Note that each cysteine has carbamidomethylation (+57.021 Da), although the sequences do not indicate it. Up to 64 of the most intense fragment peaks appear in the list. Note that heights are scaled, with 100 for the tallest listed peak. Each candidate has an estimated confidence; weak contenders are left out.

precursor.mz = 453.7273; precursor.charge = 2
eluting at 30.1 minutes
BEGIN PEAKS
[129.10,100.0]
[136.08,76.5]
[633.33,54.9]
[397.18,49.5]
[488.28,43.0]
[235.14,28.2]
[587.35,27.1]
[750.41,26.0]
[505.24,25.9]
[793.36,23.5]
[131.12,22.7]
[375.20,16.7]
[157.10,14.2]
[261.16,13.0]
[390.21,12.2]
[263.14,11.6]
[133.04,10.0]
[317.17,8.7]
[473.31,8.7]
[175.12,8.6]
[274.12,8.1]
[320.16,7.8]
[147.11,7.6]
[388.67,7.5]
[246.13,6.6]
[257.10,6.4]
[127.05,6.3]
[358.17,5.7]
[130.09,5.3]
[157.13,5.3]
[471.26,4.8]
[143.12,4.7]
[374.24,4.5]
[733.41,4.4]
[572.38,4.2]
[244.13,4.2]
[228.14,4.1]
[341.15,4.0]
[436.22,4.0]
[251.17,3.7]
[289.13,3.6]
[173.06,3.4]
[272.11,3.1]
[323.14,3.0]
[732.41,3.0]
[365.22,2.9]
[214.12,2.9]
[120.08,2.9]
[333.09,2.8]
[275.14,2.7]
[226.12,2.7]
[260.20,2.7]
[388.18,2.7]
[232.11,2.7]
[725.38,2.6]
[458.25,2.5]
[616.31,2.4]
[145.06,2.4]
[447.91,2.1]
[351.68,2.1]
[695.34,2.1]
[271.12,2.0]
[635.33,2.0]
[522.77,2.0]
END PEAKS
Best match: LCKDNTR - very strong
PTMs: only the fixed ones
Calculated monoisotopic mass: 905.4389 Da
Mass error: +1.3 ppm
Order taken from the database: N5-T6
Peaks accounted for:
ion	m/z
imm C(cam)	133.04
y1	175.12
a2	246.13
b2	274.12
y5(2+)	317.17
int KDN	358.17
y6-H2O(2+)	388.18
y6-NH3(2+)	388.67
y3	390.21
y6(2+)	397.18
y4	505.24
y5	633.33
y6	793.36

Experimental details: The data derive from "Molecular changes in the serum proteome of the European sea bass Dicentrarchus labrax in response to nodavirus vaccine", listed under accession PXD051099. The specimen is from Dicentrarchus labrax. Serum proteins run briefly into SDS-PAGE, excised as a single band, trypsin digested; peptides separated by reverse-phase nanoLC (Vanquish Neo) and analysed label-free on an Orbitrap Exploris 480. The sample: material: blood serum. Digestion enzyme: trypsin. The mass spectrometer used for acquisition was Orbitrap Exploris 480.